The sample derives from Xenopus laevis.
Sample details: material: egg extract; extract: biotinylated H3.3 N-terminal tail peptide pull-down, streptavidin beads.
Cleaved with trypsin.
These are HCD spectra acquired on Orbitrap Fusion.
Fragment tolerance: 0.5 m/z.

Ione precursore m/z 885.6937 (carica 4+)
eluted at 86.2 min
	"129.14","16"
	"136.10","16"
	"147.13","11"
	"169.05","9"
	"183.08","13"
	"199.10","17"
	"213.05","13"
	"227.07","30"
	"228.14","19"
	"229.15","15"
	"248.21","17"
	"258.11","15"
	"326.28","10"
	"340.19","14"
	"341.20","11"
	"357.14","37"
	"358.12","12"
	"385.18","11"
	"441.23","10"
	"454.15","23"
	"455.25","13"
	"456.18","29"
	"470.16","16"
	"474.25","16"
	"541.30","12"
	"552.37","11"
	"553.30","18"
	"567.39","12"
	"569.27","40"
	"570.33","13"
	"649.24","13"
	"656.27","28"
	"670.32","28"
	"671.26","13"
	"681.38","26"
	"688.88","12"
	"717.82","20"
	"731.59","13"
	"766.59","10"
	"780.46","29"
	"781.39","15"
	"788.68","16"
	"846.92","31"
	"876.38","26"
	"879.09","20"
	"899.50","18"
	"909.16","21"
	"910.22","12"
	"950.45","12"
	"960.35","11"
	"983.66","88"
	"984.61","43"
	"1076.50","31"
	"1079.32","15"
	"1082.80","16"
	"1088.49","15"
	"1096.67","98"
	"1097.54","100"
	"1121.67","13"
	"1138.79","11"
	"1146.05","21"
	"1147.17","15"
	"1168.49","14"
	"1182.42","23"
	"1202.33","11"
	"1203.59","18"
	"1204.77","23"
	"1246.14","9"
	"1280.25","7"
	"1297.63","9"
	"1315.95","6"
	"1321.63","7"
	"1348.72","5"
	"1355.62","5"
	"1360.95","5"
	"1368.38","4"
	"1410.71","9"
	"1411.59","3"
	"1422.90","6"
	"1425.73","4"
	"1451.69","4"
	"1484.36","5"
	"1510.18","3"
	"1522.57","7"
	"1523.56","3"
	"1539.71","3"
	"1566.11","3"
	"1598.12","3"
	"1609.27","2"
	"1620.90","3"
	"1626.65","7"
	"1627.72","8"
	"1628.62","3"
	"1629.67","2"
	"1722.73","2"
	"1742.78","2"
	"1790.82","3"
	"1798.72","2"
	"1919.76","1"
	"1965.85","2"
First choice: VEQVLPVEQVQVPEPEISELEMDDHPVAQQK
Estimated probability: 0.99
Not ruled out: -
PTMs: none
Elemental formula: C154H247N39O54S
Theoretical neutral mass: 3538.7501 Da
Explained intensity: 39%
Bonds covered: 16 of 30
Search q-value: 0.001
Residues whose order the peaks leave open: V1-Q3, P6-V10, P13-E14, P15-I17, M22-H25, A28-Q30
Ions assigned: 147.13: y1; 474.25: y4; 670.32: y6; 1168.49: y10; 1297.63: y11; 1410.71: y12; 1539.71: y13; 1626.65: y14; 1965.85: y17; 983.66: y17++; 656.27: y17+++; 1096.67: y19++; 731.59: y19+++; 1146.05: y20++; 357.14: b3; 456.18: b4; 569.27: b5; 1121.67: b10; 1348.72: b12; 1484.36: b26++; 258.11: y2-NH3; 385.18: y3-H2O; 1522.57: y13-NH3; 340.19: b3-NH3; 876.38: b8-H2O; 541.30: a5; 649.24: b6-NH3 or y11++; 358.12: b3 M+1; 570.33: b5 M+1; 671.26: y6 M+1; 1411.59: y12 M+1; 1523.56: y13-NH3 M+1